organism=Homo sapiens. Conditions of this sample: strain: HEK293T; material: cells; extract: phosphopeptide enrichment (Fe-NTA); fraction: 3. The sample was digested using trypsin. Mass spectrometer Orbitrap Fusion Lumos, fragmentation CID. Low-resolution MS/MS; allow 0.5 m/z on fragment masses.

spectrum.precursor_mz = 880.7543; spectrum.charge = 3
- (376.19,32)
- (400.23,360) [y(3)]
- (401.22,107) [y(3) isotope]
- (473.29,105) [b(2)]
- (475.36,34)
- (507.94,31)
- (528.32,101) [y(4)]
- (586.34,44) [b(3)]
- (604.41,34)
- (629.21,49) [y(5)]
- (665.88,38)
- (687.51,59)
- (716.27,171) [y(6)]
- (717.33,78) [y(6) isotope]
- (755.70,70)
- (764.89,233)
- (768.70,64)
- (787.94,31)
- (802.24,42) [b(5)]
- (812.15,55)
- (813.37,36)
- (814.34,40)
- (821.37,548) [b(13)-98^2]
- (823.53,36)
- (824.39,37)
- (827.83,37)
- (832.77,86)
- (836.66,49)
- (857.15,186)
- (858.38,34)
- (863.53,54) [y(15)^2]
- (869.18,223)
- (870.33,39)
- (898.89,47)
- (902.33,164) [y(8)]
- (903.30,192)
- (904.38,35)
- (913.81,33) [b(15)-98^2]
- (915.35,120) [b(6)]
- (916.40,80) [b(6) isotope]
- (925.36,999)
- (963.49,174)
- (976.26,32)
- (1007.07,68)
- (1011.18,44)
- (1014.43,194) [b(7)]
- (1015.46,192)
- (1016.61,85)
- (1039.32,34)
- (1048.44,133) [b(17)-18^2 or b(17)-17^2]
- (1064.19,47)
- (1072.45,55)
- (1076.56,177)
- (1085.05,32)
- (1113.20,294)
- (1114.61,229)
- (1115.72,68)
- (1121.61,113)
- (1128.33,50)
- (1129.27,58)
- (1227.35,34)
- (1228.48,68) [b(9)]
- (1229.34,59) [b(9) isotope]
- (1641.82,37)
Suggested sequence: (+229.16)-ENLTDLVVDTDT(+79.97)LGESTQPQR
Chance of being right: 55%
Also possible: (+229.16)-ENLTDLVVDT(+79.97)DTLGESTQPQR, 45%
Same sequence; the site is what is uncertain.
Protein's organism: Homo sapiens